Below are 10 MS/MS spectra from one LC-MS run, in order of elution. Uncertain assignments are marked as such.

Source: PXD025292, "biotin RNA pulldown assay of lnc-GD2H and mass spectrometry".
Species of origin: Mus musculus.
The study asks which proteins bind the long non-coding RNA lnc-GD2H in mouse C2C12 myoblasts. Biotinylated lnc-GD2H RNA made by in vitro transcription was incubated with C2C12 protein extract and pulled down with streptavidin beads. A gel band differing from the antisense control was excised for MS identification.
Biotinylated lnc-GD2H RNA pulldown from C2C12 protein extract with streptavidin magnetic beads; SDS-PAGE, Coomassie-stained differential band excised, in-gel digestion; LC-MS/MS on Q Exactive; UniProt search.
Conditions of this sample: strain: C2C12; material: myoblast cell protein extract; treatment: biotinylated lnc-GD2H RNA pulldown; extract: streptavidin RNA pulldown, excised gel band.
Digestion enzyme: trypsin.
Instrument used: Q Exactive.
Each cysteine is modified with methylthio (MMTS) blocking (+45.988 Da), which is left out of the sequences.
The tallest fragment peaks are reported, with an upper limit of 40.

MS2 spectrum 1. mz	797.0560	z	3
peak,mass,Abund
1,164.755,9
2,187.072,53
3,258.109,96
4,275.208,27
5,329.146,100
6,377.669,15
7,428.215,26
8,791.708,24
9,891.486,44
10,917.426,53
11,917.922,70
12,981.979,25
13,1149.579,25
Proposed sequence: DAAAVKPTENNEEESASKQDKK
Reliability: very likely
Modified residues: none
Calculated monoisotopic mass: 2388.1405 Da
Explained intensity: 87%
Species: Mus musculus
Interpreted peaks: 187.072 [b2], 258.109 [b3], 275.208 [y2], 329.146 [b4], 428.215 [b5], 891.486 [y8], 917.426 [y16(2+)], 917.922 [y16(2+) isotope], 1149.579 [y10]

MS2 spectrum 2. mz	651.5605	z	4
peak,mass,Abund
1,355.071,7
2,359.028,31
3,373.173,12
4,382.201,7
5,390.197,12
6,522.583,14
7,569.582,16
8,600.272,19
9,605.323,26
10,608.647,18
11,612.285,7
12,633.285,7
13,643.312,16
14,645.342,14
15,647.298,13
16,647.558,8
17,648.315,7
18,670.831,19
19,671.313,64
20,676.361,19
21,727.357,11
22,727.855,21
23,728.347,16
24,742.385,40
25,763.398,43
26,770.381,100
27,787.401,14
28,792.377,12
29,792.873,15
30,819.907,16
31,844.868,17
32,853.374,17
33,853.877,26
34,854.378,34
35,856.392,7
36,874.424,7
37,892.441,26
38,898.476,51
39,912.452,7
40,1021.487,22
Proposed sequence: ADRDAAAVKPTENNEEESASKQDK
Reliability: very likely
Modified residues: none
Calculated monoisotopic mass: 2602.2107 Da
Explained intensity: 70%
Species: Mus musculus
Interpreted peaks: 373.173 [y3-NH3], 382.201 [y7(2+)], 390.197 [y3], 600.272 [b6], 605.323 [y5], 643.312 [a7], 647.298 [parent-NH3(4+)], 671.313 [b7], 676.361 [y6], 727.357 [b14(2+)], 742.385 [a8], 763.398 [y7], 770.381 [b8], 844.868 [y15-NH3(2+)], 853.374 [y15(2+)], 853.877 [y15(2+) isotope], 854.378 [y15(2+) 2nd isotope], 856.392 [b16(2+)], 874.424 [y8-H2O], 892.441 [y8], 898.476 [b9], 1021.487 [y9]

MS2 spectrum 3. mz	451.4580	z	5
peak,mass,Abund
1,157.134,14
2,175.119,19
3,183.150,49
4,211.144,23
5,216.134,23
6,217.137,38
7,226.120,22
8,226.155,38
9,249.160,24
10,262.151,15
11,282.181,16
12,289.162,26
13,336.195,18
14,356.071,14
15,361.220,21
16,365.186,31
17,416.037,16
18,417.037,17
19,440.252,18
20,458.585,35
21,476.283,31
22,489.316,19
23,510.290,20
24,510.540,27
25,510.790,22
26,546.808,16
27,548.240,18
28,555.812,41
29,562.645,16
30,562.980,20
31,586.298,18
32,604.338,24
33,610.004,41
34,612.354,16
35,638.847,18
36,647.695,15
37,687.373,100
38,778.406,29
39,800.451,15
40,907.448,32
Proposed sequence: SKPLAASPKPGALKESSDKVSR
Reliability: near certain
Modified residues: none
Calculated monoisotopic mass: 2252.2488 Da
Explained intensity: 61%
Species: Mus musculus
Interpreted peaks: 175.119 [y1], 183.150 [int PL-CO], 211.144 [int PL], 216.134 [b2], 226.120 [int PGA], 226.155 [int KP], 249.160 [b5(2+)], 262.151 [y2], 282.181 [int PLA], 361.220 [y3], 440.252 [int PLAAS], 458.585 [y13(3+)], 489.316 [y4], 562.645 [y16(3+)], 562.980 [y16(3+) isotope], 604.338 [y5], 610.004 [y18(3+)], 638.847 [y12(2+)], 647.695 [y19(3+)], 687.373 [y13(2+)], 778.406 [y7], 907.448 [y8]

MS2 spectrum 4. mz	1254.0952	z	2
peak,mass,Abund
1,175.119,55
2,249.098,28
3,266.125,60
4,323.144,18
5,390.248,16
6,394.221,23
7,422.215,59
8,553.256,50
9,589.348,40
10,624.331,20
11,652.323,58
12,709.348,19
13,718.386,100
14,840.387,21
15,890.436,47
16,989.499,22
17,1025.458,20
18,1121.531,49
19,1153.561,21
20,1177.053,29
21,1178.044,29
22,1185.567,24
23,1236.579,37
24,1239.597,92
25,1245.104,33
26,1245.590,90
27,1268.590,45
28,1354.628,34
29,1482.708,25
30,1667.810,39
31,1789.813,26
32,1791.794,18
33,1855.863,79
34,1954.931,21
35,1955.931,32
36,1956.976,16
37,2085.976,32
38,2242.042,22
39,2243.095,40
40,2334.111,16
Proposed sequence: HQGVMVGMGQKDSYVGDEAQSKR
Reliability: near certain
Modified residues: none
Calculated monoisotopic mass: 2506.1693 Da
Explained intensity: 90%
Interpreted peaks: 175.119 [y1], 249.098 [b2-NH3], 266.125 [b2], 323.144 [b3], 390.248 [y3], 394.221 [a4], 422.215 [b4], 553.256 [b5], 589.348 [y5], 624.331 [a6], 652.323 [b6], 709.348 [b7], 718.386 [y6], 840.387 [b8], 890.436 [y8], 989.499 [y9], 1025.458 [b10], 1121.531 [y21(2+)], 1153.561 [b11], 1177.053 [y22-NH3(2+)], 1185.567 [y22(2+)], 1239.597 [y11], 1245.104 [parent-H2O(2+)], 1245.590 [parent-NH3(2+)], 1268.590 [b12], 1354.628 [y12], 1482.708 [y13], 1667.810 [y15], 1789.813 [b17], 1855.863 [y17], 1954.931 [y18], 1955.931 [y18 isotope], 2085.976 [y19], 2242.042 [y21]

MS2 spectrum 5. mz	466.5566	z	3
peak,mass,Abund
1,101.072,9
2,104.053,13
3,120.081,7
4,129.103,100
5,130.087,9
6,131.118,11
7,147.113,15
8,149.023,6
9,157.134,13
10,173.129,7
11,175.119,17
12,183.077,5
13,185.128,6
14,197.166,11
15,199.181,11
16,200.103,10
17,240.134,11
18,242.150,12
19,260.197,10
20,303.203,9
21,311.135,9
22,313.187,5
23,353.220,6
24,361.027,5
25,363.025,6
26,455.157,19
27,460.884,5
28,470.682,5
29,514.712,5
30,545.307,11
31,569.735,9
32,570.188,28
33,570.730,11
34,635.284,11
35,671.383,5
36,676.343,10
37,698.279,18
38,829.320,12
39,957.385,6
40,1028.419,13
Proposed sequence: KLQAQMKDCMR
Reliability: near certain
Modified residues: only the fixed ones
Calculated monoisotopic mass: 1396.6448 Da
Explained intensity: 37%
Species: Mus musculus
Interpreted peaks: 101.072 [imm. Q], 104.053 [imm. M], 175.119 [y1], 313.187 [int LQA], 353.220 [b3-NH3], 455.157 [y3], 460.884 [parent-NH3(3+)], 470.682 [y7-NH3(2+)], 514.712 [y8(2+)], 569.735 [y9-H2O(2+)], 570.188 [y4], 635.284 [y10(2+)], 698.279 [y5], 829.320 [y6], 957.385 [y7], 1028.419 [y8]

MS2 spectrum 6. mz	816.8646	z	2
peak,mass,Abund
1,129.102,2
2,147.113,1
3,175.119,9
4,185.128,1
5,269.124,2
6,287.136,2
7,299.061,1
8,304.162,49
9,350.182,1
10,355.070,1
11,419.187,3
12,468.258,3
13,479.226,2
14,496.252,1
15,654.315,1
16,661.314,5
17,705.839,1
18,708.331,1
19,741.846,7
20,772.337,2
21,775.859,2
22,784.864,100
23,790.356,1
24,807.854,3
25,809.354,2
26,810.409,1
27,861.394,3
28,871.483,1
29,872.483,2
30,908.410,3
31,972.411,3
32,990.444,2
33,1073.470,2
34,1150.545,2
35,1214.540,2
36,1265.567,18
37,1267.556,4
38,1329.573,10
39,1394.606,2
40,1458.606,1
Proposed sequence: (-17.03)-QVREM(+15.99)EAELEDER
Reliability: near certain
Modified residues: cyclisation to pyroglutamate on the N-terminus and oxidation on M5
Calculated monoisotopic mass: 1631.7097 Da
Explained intensity: 88%
Species: Mus musculus
Interpreted peaks: 175.119 [y1], 287.136 [y2-NH3], 304.162 [y2], 350.182 [b3-NH3], 419.187 [y3], 468.258 [a4], 479.226 [b4-NH3], 496.252 [b4], 661.314 [y5], 708.331 [b6-CH4SO], 772.337 [b6], 784.864 [parent-CH4SO(2+)], 790.356 [y6], 807.854 [parent-H2O(2+)], 861.394 [y7], 908.410 [b8-CH4SO], 972.411 [b8], 990.444 [y8], 1073.470 [y9-CH4SO], 1150.545 [b10-CH4SO], 1214.540 [b10], 1265.567 [b11-CH4SO], 1329.573 [b11], 1394.606 [b12-CH4SO], 1458.606 [b12]

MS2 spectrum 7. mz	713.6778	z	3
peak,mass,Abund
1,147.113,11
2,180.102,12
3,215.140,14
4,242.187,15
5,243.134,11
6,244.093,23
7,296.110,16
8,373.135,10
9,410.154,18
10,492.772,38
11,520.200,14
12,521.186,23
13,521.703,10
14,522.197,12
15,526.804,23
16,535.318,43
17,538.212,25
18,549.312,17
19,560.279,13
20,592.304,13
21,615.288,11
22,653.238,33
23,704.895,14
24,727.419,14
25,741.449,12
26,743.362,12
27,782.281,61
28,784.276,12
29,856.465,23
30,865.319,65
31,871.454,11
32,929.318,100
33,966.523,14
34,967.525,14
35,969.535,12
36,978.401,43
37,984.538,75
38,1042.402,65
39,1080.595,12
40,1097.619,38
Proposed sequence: LKKLEEDQIIM(+15.99)EDQNCK
Reliability: near certain
Modified residues: oxidation on M11
Calculated monoisotopic mass: 2138.0058 Da
Explained intensity: 78%
Species: Mus musculus
Interpreted peaks: 147.113 [y1], 215.140 [int LE-CO], 242.187 [b2], 243.134 [int LE], 244.093 [int DQ], 296.110 [y2], 373.135 [int EDQ], 410.154 [y3], 492.772 [b8(2+)], 520.200 [y4-H2O], 521.186 [y4-NH3], 521.703 [y8(2+)], 538.212 [y4], 549.312 [b9(2+)], 653.238 [y5], 741.449 [b6], 782.281 [y6], 865.319 [y7-CH4SO], 929.318 [y7], 966.523 [b8-H2O], 967.525 [b8-H2O isotope], 978.401 [y8-CH4SO], 984.538 [b8], 1042.402 [y8], 1080.595 [b9-NH3], 1097.619 [b9]

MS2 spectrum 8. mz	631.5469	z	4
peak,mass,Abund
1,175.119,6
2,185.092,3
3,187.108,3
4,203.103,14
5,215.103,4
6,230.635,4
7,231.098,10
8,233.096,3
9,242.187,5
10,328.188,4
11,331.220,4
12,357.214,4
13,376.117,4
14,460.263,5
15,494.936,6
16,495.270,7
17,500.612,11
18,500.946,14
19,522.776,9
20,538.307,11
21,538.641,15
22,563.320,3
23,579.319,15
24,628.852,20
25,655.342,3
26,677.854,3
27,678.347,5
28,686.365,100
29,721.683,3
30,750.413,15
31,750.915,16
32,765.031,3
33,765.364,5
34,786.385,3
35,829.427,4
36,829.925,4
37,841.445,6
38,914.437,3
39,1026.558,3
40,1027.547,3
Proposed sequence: TEMEDLM(+15.99)SSKDDVGKSVHELEK
Reliability: toss-up
Next best: TEM(+15.99)EDLMSSKDDVGKSVHELEK (long shot)
The doubt is over which residue is modified.
Species: Mus musculus
Interpreted peaks (best match): 203.103 [a2], 231.098 [b2], 495.270 [y13(3+)], 563.320 [y10(2+)], 655.342 [y5], 678.347 [y12(2+)], 765.031 [y20(3+)], 765.364 [y20(3+) isotope], 829.427 [y15(2+)], 829.925 [y15(2+) isotope], 841.445 [y7], 1026.558 [y9]

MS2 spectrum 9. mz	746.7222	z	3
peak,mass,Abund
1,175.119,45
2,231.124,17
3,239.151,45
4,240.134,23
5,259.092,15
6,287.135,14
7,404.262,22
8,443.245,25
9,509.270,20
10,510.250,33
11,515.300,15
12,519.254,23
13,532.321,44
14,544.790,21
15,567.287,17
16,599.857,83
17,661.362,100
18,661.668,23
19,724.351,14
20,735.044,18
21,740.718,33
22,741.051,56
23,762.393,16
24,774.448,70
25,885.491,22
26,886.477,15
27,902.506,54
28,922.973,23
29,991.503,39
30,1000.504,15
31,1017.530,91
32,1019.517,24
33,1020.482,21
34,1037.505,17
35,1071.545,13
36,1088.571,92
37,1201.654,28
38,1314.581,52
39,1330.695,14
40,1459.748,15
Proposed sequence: QKHSQAVEELADQLEQTKR
Reliability: near certain
Modified residues: none
Calculated monoisotopic mass: 2237.1400 Da
Explained intensity: 80%
Species: Mus musculus
Interpreted peaks: 175.119 [y1], 239.151 [b2-H2O], 240.134 [b2-NH3], 259.092 [int EE], 287.135 [int SQA], 404.262 [y3], 443.245 [y7-NH3(2+)], 509.270 [y8(2+)], 510.250 [b9-H2O(2+)], 519.254 [b9(2+)], 532.321 [y4], 544.790 [y9(2+)], 567.287 [b10-NH3(2+)], 661.362 [y5], 724.351 [b13-NH3(2+)], 740.718 [parent-H2O(3+)], 741.051 [parent-NH3(3+)], 762.393 [b7-NH3], 774.448 [y6], 902.506 [y7], 922.973 [y16(2+)], 991.503 [y17(2+)], 1000.504 [y8-NH3], 1017.530 [y8], 1020.482 [b9-NH3], 1037.505 [b9], 1071.545 [y9-NH3], 1088.571 [y9], 1201.654 [y10], 1330.695 [y11], 1459.748 [y12]

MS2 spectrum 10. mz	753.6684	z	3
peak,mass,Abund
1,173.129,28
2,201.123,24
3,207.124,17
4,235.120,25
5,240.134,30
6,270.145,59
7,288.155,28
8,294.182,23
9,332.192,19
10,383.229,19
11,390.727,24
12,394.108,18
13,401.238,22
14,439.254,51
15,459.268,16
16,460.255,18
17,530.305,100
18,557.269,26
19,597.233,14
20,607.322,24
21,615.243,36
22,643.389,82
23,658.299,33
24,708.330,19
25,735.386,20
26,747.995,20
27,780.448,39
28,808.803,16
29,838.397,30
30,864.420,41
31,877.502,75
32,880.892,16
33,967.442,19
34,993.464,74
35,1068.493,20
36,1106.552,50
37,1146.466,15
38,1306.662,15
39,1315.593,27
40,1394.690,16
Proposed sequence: (-17.03)-QMEKDETVSDCSPHIANIGR
Reliability: very likely
Modified residues: cyclisation to pyroglutamate on the N-terminus
Calculated monoisotopic mass: 2257.9766 Da
Explained intensity: 49%
Species: Mus musculus
Interpreted peaks: 207.124 [int PH-CO], 235.120 [int PH], 390.727 [y7(2+)], 439.254 [y8(2+)], 459.268 [y4], 530.305 [y5], 557.269 [y10(2+)], 597.233 [b5-H2O], 615.243 [b5], 643.389 [y6], 658.299 [y12(2+)], 747.995 [parent-NH3(3+)], 780.448 [y7], 808.803 [b14(2+)], 877.502 [y8], 1146.466 [b10], 1315.593 [y12]
Looks chimeric with: ISSLLEEQFQQGK/2 at m/z 753.90, with 201.123 [b2], 288.155 [b3], 332.192 [y3], 401.238 [b4], 460.255 [y4], 607.322 [y5], 864.420 [y7], 993.464 [y8], 1106.552 [y9], 1306.662 [y11]